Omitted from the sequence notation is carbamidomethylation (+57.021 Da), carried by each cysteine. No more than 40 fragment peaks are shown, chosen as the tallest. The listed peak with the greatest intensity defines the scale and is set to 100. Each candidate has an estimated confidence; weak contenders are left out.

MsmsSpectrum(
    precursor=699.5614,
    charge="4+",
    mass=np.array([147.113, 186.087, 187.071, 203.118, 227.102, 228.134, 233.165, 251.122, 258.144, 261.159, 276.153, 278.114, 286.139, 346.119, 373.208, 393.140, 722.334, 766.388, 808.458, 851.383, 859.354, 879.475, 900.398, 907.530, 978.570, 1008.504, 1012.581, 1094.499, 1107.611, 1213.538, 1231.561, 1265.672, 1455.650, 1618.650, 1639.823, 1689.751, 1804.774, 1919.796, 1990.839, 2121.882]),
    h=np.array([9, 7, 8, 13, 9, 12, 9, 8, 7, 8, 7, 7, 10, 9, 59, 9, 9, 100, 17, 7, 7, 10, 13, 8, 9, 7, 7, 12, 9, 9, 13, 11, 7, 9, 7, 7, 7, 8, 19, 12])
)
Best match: ADVQLFMADDAYSHHSGVEYADPEK
Estimated confidence: almost certain
Formula: C122H175N31O43S; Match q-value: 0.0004; Species: Cricetulus griseus; Precursor neutral mass: 2794.216 Da; Order not fixed by the main ion series: A1-D2, Q4-F6, A11-Y12, S13-H14, S16-V18, Y20-D22
Identified fragments: y1 at 147.11, b2 at 187.07, internal PE at 227.10, internal VQ at 228.13, internal LF-CO at 233.17, a3 at 258.14, internal LF at 261.16, y2 at 276.15, b3 at 286.14, y3 at 373.21, y6 at 722.33, y7 at 851.38, y10 at 1094.50, y11-H2O at 1213.54, y11 at 1231.56, y13 at 1455.65, y15 at 1689.75, y16 at 1804.77, y17 at 1919.80, y18 at 1990.84, y19 at 2121.88

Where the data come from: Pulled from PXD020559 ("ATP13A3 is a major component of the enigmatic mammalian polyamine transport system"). Sample from Cricetulus griseus. The digesting enzyme was trypsin. Acquisition instrument: Q Exactive HF. Processing: isotope clusters collapsed and converted to charge 1; other peaks left as measured.